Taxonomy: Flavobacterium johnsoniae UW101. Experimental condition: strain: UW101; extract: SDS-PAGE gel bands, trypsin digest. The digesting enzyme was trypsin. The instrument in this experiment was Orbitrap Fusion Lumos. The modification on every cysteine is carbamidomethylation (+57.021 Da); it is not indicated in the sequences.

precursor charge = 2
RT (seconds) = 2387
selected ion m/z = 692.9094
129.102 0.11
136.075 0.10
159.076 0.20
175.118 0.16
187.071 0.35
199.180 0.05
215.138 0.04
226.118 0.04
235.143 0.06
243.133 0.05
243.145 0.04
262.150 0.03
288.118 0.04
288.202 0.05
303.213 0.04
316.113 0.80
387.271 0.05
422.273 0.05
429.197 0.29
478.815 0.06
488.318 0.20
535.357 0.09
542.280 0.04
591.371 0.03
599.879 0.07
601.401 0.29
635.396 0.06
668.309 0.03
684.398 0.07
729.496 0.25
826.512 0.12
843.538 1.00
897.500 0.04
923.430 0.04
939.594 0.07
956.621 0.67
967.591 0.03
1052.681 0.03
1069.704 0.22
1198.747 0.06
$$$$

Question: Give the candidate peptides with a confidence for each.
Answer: DAELINKLTVIR - firm

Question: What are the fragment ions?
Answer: y1+ = 175.118 | y2+ = 288.202 | y3+ = 387.271 | y4+ = 488.318 | y5+ = 601.401 | y6+ = 729.496 | y7+ = 843.538 | y7++ = 422.273 | y8+ = 956.621 | y8++ = 478.815 | y9+ = 1069.704 | y9++ = 535.357 | y10+ = 1198.747 | y10++ = 599.879 | y11++ = 635.396 | b2+ = 187.071 | b3+ = 316.113 | b4+ = 429.197 | b5+ = 542.280 | b8+ = 897.500 | y7-NH3+ = 826.512 | y8-NH3+ = 939.594 | y9-NH3+ = 1052.681 | a2+ = 159.076 | a3+ = 288.118 | prec-NH3++ = 684.398 | int LT = 215.138 | int EL = 243.133 | int NK = 243.145

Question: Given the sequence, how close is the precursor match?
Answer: The computed m/z is 692.9116; the error is therefore -3.1 ppm.

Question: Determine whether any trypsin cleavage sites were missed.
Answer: 1 in total, after K7.

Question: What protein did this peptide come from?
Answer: Restriction endonuclease type IV Mrr domain-containing protein (Fjoh_3574, A5FDZ1), residues 278 to 289.